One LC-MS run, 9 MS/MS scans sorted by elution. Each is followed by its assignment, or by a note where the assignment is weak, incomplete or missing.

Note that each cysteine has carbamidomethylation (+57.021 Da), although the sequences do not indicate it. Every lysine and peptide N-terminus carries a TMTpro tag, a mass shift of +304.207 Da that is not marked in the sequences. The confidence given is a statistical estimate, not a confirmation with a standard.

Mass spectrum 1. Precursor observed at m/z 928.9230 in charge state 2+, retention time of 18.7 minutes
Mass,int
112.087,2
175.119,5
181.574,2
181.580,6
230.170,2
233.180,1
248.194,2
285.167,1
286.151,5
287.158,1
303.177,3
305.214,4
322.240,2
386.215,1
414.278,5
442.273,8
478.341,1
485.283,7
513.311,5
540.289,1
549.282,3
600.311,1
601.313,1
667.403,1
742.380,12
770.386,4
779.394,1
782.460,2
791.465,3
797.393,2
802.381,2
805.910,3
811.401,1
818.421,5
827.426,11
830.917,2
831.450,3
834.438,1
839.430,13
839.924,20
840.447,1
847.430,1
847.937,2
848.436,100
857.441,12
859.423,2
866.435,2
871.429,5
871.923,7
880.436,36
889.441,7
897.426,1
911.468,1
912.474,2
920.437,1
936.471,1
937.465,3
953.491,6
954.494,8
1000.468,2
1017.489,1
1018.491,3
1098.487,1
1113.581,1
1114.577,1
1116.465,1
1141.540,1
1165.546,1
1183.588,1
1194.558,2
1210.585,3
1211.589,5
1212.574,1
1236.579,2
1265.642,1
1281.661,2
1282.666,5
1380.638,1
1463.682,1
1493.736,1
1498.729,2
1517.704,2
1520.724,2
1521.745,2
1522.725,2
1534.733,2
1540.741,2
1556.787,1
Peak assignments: 112.09 -> R-NH3 immonium, 175.12 -> y1, 285.17 -> y2-H2O, 286.15 -> y2-NH3, 303.18 -> y2, 305.21 -> tag ion, 386.22 -> y3-CH4SO, 414.28 -> a1, 442.27 -> b1, 485.28 -> y4-CH4SO, 513.31 -> b2, 549.28 -> y4, 600.31 -> y5-CH4SO, 742.38 -> b5, 811.40 -> b6-H3PO4, 1017.49 -> y8-H3PO4, 1210.59 -> b9-H3PO4
Rank 1: HAGGDS[Phospho]QRDVM[Oxidation]QR
Assignment confidence: very likely
Bond coverage: 6 of 12; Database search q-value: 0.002; Measured neutral mass: 1855.831 Da

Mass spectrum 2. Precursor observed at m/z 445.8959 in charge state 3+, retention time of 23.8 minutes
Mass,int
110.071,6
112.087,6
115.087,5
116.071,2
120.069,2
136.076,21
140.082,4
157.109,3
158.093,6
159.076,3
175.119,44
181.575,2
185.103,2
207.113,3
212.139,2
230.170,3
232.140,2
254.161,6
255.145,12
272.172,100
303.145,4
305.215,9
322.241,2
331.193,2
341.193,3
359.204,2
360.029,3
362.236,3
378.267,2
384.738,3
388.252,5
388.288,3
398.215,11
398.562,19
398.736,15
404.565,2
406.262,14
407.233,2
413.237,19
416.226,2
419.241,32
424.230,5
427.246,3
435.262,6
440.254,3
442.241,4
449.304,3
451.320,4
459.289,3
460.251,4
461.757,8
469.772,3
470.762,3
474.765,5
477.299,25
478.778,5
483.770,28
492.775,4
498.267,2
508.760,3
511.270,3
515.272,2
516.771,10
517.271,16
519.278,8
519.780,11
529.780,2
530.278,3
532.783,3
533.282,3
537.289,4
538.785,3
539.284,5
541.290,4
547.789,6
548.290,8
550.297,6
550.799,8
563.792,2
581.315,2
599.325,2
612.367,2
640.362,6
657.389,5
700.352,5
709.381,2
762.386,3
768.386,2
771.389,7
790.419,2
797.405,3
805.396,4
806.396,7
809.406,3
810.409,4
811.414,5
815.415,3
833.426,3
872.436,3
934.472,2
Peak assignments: 112.09 -> R-NH3 immonium, 136.08 -> Y immonium, 157.11 -> y1-H2O, 158.09 -> y1-NH3, 175.12 -> y1, 254.16 -> y2-H2O, 255.15 -> y2-NH3, 272.17 -> y2, 305.22 -> tag ion, 341.19 -> y3-H3PO4, 378.27 -> a1, 398.74 -> b4²⁺, 406.26 -> b1, 413.24 -> precursor-H3PO4³⁺, 440.25 -> b5-H2O²⁺, 442.24 -> y4-H3PO4, 449.30 -> a2, 459.29 -> b2-H2O, 477.30 -> b2, 483.77 -> b6-H3PO4²⁺, 612.37 -> a3, 640.36 -> b3
Rank 1: TAYRTS[Phospho]PR
Assignment confidence: likely
Could also be: TAYRT[Phospho]SPR, long shot
Same sequence; the site is what is uncertain.
Measured neutral mass: 1334.666 Da

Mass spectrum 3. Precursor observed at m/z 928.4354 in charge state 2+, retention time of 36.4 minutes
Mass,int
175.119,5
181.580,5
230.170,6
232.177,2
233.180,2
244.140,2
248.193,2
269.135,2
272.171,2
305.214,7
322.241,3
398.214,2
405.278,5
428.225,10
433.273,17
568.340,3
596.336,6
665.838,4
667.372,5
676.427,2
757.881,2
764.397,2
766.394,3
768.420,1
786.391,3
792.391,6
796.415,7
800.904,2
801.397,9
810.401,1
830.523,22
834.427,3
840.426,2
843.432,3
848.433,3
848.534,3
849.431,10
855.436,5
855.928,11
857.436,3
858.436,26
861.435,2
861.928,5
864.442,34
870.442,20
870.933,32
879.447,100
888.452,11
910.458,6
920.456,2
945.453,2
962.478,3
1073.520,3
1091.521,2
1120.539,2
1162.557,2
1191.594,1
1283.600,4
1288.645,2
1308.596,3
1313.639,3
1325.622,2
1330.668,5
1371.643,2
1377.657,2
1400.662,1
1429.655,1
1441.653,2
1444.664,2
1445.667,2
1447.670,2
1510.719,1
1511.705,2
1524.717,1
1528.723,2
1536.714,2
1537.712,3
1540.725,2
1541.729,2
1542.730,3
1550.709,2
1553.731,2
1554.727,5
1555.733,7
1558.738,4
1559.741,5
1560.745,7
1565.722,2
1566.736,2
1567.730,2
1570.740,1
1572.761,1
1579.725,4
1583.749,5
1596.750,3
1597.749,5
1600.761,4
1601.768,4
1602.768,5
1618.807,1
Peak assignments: 175.12 -> y1, 244.14 -> y2-H3PO4, 305.21 -> tag ion, 405.28 -> a1, 428.23 -> y4-H3PO4, 433.27 -> b1, 568.34 -> a2, 596.34 -> b2, 665.84 -> b8²⁺, 667.37 -> b3, 757.88 -> b10²⁺, 768.42 -> a4, 792.39 -> b11-H3PO4²⁺, 796.42 -> b4, 848.43 -> y7-H3PO4, 879.45 -> precursor-H3PO4²⁺, 910.46 -> b5, 962.48 -> y8-H3PO4, 1073.52 -> b6, 1091.52 -> y9-H3PO4, 1162.56 -> y10-H3PO4, 1313.64 -> b8-NH3, 1325.62 -> y11-H3PO4, 1330.67 -> b8
Rank 1: QYAENYTRPSS[Phospho]R
Assignment confidence: very likely
Bond coverage: 9 of 11; Measured neutral mass: 1854.856 Da

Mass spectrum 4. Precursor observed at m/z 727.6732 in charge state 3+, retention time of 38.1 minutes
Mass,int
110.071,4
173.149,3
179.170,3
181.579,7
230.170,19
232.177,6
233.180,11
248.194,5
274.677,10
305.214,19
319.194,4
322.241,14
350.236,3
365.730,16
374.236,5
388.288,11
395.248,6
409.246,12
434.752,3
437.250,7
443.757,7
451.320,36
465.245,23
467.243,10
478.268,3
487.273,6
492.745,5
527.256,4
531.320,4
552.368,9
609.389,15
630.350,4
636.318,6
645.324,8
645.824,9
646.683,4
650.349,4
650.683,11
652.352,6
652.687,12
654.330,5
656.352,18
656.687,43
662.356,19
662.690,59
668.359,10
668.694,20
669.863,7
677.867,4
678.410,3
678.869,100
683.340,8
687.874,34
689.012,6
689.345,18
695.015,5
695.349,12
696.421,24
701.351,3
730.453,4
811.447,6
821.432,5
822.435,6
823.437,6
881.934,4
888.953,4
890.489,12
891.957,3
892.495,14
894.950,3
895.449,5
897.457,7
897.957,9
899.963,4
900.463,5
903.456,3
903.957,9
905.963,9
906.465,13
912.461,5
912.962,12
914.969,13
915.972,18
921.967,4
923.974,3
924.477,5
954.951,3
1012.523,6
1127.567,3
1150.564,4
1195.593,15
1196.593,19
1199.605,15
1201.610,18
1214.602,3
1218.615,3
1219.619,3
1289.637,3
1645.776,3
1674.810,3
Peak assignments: 274.68 -> b2²⁺, 305.21 -> tag ion, 365.73 -> b4-H3PO4²⁺, 409.25 -> b5-H3PO4²⁺, 451.32 -> y1, 492.75 -> b6-H3PO4²⁺, 531.32 -> b2-NH3, 552.37 -> y2, 609.39 -> y3, 678.41 -> y4-H2O, 695.02 -> precursor-H3PO4³⁺, 696.42 -> y4, 730.45 -> b4-H3PO4, 811.45 -> y5, 897.46 -> b5-H2O, 1012.52 -> y7
Rank 1: SRLS[Phospho]SS[Phospho]SSNDSGTK
Assignment confidence: likely
Could also be: SRLS[Phospho]S[Phospho]SSSNDSGTK, long shot; SRLS[Phospho]SSS[Phospho]SNDSGTK, long shot
Same sequence; the site is what is uncertain.
Measured neutral mass: 2179.998 Da

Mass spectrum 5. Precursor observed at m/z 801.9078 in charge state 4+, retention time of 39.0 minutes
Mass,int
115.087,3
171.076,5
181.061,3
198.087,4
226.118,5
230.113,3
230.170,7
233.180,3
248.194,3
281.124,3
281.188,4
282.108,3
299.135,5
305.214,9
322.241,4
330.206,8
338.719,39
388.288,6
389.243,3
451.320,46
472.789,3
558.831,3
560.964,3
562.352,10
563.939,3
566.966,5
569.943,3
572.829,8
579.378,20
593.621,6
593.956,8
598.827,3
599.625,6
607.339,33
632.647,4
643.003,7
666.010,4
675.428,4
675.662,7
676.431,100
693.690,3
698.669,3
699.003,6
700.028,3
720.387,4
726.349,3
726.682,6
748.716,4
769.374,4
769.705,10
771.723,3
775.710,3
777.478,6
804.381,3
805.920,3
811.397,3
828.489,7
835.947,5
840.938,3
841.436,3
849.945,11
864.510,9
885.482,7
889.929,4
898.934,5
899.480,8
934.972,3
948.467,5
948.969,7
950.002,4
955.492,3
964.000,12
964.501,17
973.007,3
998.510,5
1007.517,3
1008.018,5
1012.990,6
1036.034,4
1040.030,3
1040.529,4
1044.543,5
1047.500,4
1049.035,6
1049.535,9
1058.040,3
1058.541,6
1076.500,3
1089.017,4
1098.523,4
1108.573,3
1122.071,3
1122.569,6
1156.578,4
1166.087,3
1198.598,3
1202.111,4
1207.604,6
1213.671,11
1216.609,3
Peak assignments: 226.12 -> internal PQ, 230.11 -> internal TQ, 305.21 -> tag ion, 330.21 -> y3-NH3²⁺, 338.72 -> y3²⁺, 389.24 -> y4²⁺, 451.32 -> y1, 472.79 -> b5²⁺, 562.35 -> y2-NH3, 572.83 -> b7²⁺, 579.38 -> y2, 599.63 -> b13³⁺, 607.34 -> b8-H3PO4²⁺, 632.65 -> b14³⁺, 675.66 -> b15³⁺, 676.43 -> y3, 720.39 -> b10-H3PO4²⁺, 769.37 -> b10²⁺, 777.48 -> y4, 849.95 -> b13-H3PO4²⁺, 864.51 -> y5, 889.93 -> b13-H2O²⁺, 898.93 -> b13²⁺, 899.48 -> b14-H3PO4²⁺, 948.47 -> b14²⁺, 948.97 -> b14²⁺ M+1, 964.00 -> b15-H3PO4²⁺, 964.50 -> b15-H3PO4²⁺ M+1, 1007.52 -> b16-H3PO4²⁺, 1008.02 -> b16-H3PO4²⁺ M+1, 1012.99 -> b15²⁺, 1047.50 -> b16-H2O²⁺, 1058.04 -> b17-H3PO4²⁺, 1058.54 -> b17-H3PO4²⁺ M+1, 1098.52 -> b17-NH3²⁺, 1122.07 -> b18-H3PO4²⁺, 1122.57 -> b18-H3PO4²⁺ M+1, 1213.67 -> b8-H3PO4
Rank 1: RAQQRAES[Phospho]PETSAVESTQSTPQK
Assignment confidence: near certain
Bond coverage: 11 of 22; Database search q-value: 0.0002; Measured neutral mass: 3203.602 Da

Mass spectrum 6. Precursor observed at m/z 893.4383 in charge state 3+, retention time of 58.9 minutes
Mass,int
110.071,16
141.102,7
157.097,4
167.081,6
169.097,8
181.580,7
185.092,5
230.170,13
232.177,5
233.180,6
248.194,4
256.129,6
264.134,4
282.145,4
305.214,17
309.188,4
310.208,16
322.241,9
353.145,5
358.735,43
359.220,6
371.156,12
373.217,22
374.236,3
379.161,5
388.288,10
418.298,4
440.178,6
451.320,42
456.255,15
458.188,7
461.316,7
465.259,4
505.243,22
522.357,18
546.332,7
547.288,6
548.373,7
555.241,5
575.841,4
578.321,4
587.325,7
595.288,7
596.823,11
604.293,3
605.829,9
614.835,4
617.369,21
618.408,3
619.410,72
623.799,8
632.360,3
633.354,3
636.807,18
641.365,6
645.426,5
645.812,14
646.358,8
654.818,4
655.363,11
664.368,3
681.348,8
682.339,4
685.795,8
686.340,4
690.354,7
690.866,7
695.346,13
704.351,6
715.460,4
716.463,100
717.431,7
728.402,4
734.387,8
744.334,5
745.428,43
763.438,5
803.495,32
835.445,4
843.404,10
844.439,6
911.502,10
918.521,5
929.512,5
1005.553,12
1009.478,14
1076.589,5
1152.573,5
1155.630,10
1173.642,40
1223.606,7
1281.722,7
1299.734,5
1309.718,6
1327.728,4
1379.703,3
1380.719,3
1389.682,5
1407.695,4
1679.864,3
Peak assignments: 141.10 -> internal PA-CO, 157.10 -> internal SP-CO, 167.08 -> internal SP-H2O, 169.10 -> internal PA, 185.09 -> internal SP, 256.13 -> internal PAS, 264.13 -> internal SPP-H2O, 282.15 -> internal SPP, 305.21 -> tag ion, 309.19 -> b3-H3PO4²⁺, 310.21 -> y3²⁺, 358.74 -> y4²⁺, 371.16 -> internal PASD, 373.22 -> b4-H3PO4²⁺, 451.32 -> y1, 458.19 -> internal PASDS, 461.32 -> b1, 505.24 -> b6-H3PO4²⁺, 522.36 -> y2, 555.24 -> internal PASDSP, 578.32 -> y9-H2O²⁺, 587.33 -> y9²⁺, 604.29 -> b8-H3PO4²⁺, 617.37 -> b3-H3PO4, 619.41 -> y3, 654.82 -> b9-H3PO4²⁺, 704.35 -> b10-H3PO4²⁺, 716.46 -> y4, 744.33 -> b10-H2O²⁺, 745.43 -> b4-H3PO4, 803.50 -> y5, 843.40 -> b4, 918.52 -> y6, 1005.55 -> y7, 1009.48 -> b6-H3PO4, 1076.59 -> y8, 1155.63 -> y9-H2O, 1173.64 -> y9, 1407.70 -> b10-H3PO4
Rank 1: RSS[Phospho]QPS[Phospho]PTTVPASDSPPAK
Assignment confidence: toss-up
Could also be: RS[Phospho]SQPS[Phospho]PTTVPASDSPPAK, long shot; RSS[Phospho]QPSPT[Phospho]TVPASDSPPAK, long shot; RS[Phospho]SQPSPT[Phospho]TVPASDSPPAK, long shot
Same sequence; the site is what is uncertain.
Measured neutral mass: 2677.293 Da

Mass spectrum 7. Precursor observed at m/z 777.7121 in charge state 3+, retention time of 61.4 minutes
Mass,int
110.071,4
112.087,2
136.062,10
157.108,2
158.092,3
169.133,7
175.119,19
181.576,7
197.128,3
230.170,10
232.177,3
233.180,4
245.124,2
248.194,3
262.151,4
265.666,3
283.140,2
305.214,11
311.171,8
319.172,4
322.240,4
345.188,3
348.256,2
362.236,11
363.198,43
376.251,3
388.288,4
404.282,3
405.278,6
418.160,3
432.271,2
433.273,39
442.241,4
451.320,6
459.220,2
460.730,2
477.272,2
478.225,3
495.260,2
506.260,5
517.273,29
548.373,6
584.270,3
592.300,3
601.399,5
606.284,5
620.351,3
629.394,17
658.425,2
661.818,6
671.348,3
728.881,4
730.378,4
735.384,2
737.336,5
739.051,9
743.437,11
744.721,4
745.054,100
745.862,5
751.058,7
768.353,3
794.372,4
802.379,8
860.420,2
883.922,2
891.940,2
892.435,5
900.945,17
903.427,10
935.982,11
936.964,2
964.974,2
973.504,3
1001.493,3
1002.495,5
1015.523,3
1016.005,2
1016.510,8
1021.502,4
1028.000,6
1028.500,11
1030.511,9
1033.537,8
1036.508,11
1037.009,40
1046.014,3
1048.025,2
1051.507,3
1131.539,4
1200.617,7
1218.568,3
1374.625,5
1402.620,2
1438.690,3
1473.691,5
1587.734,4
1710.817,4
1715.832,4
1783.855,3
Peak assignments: 112.09 -> R-NH3 immonium, 157.11 -> y1-H2O, 158.09 -> y1-NH3, 169.13 -> internal PV-CO, 175.12 -> y1, 197.13 -> internal PV, 245.12 -> y2-NH3, 262.15 -> y2, 305.21 -> tag ion, 311.17 -> internal PVN, 345.19 -> y3-H2O, 362.24 -> b1, 363.20 -> y3, 405.28 -> a2, 433.27 -> b2, 460.73 -> y8²⁺, 478.23 -> y4, 517.27 -> y9²⁺, 601.40 -> a4, 606.28 -> y5, 629.39 -> b4, 661.82 -> y12²⁺, 743.44 -> b5, 745.05 -> precursor-H3PO4³⁺, 745.86 -> y14-H3PO4²⁺, 802.38 -> y7-NH3, 900.95 -> y17-H3PO4²⁺, 903.43 -> y8-NH3, 935.98 -> b16-H3PO4²⁺, 1015.52 -> y9-H2O, 1016.51 -> y9-NH3, 1033.54 -> y9, 1131.54 -> y10-NH3, 1200.62 -> b10-H3PO4, 1218.57 -> y11-NH3
Rank 1: GAPVNVS[Phospho]SSDLTGRQDTSR
Assignment confidence: very likely
Bond coverage: 12 of 18; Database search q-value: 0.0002; Measured neutral mass: 2330.114 Da

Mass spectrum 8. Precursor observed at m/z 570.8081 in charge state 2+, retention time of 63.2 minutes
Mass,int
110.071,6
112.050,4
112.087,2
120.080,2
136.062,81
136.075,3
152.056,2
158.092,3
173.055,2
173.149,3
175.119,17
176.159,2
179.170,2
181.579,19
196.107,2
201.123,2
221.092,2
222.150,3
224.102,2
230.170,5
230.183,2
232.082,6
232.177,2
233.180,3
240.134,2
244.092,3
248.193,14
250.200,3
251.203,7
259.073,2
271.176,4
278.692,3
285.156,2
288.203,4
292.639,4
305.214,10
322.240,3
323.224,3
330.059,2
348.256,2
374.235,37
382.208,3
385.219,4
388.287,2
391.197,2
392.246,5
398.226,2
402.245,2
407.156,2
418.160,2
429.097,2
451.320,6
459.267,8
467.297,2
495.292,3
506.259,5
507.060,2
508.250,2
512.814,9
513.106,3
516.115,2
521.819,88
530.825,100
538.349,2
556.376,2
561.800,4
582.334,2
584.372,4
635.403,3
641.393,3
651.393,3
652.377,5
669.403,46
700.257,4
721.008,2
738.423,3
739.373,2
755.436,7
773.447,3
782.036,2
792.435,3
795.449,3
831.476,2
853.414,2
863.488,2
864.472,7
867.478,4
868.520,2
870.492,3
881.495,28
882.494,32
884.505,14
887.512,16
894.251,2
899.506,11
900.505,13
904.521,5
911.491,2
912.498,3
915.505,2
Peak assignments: 112.09 -> R-NH3 immonium, 158.09 -> y1-NH3, 175.12 -> y1, 271.18 -> y2-NH3, 285.16 -> internal LGN, 288.20 -> y2, 305.21 -> tag ion, 382.21 -> internal PLGN, 385.22 -> y3-NH3, 402.25 -> y3, 459.27 -> y4, 495.29 -> internal PLGNI, 521.82 -> precursor-H3PO4²⁺, 561.80 -> precursor-H2O²⁺, 584.37 -> b3-H3PO4, 641.39 -> b4-H3PO4, 652.38 -> y6-NH3, 669.40 -> y6, 739.37 -> b4, 755.44 -> b5-H3PO4, 853.41 -> b5, 868.52 -> b6-H3PO4
Rank 1: S[Phospho]PLGNIR
Assignment confidence: near certain
Bond coverage: 5 of 6; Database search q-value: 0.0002; Measured neutral mass: 1139.602 Da

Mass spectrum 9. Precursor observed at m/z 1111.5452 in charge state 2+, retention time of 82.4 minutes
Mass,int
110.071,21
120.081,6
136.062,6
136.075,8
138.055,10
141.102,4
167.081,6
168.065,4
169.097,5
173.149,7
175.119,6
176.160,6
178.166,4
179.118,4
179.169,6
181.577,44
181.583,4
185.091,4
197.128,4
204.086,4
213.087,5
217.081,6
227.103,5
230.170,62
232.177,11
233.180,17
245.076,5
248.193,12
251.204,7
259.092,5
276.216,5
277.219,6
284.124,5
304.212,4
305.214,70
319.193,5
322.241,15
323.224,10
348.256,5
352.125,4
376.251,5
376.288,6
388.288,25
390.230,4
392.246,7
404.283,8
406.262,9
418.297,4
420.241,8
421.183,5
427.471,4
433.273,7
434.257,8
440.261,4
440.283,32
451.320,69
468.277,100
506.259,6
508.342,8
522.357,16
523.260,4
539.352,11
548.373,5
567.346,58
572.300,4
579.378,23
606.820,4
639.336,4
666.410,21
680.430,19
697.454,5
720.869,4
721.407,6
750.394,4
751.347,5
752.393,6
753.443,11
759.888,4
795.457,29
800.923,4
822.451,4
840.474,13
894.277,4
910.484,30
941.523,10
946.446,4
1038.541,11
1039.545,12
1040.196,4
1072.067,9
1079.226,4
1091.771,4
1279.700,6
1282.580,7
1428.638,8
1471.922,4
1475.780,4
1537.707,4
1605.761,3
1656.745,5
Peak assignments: 136.08 -> Y immonium, 305.21 -> tag ion, 440.28 -> a1, 451.32 -> y1, 468.28 -> b1, 522.36 -> y2, 539.35 -> a2, 567.35 -> b2, 579.38 -> y3, 666.41 -> y4, 680.43 -> b3, 753.44 -> y5, 795.46 -> b4, 840.47 -> y6, 910.48 -> b5, 941.52 -> y7, 1038.54 -> b6, 1039.55 -> b6 M+1
Rank 1: YVLDDQY[Phospho]TSSSGAK
Assignment confidence: very likely
Bond coverage: 13 of 13; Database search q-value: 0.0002; Measured neutral mass: 2221.076 Da

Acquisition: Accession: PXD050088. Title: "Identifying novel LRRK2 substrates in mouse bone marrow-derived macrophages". The sample comes from Mus musculus. The sample: material: bone marrow-derived macrophages. Digested with trypsin. Fragmentation: HCD; instrument: Orbitrap Eclipse.